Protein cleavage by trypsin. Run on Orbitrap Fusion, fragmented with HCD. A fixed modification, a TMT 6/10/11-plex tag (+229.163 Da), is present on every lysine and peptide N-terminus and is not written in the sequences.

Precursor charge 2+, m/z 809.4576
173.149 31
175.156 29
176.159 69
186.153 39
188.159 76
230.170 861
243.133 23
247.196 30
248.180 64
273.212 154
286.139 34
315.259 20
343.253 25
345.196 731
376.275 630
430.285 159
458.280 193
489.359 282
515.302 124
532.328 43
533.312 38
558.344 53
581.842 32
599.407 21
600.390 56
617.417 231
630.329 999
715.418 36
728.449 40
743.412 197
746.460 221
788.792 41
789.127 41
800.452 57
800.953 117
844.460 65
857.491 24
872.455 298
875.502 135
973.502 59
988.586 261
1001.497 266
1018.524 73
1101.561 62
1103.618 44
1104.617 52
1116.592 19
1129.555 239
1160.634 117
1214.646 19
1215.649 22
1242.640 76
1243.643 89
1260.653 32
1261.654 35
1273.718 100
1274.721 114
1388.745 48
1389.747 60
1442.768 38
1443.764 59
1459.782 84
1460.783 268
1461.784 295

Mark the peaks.
y(1)	376.275
y(2)	489.359
y(3)	617.417
y(4)	746.460
y(5)	875.502
y(6)	988.586
y(7)	1103.618
y(8)	1160.634
y(9)	1273.718
b(1)	345.196
b(2)	458.280
b(3)	515.302
b(4)	630.329
b(5)	743.412
b(6)	872.455
b(7)	1001.497
b(8)	1129.555
b(9)	1242.640
y(3)-H2O	599.407
y(3)-NH3	600.390
y(4)-H2O	728.449
y(5)-H2O	857.491
a(2)	430.285
a(5)	715.418
a(6)	844.460
a(7)	973.502
a(8)	1101.561
a(9)	1214.646
prec-H2O^2+	800.452
internal-LE	243.133
internal-LGD	286.139
tag ion	230.170
y(7) M+1	1104.617
a(9) M+1	1215.649
b(9) M+1	1243.643
y(9) M+1	1274.721

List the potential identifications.
1) DLGDLEEQLK, 0.99

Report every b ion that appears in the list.
b1, b2, b3, b4, b5, b6, b7, b8 and b9.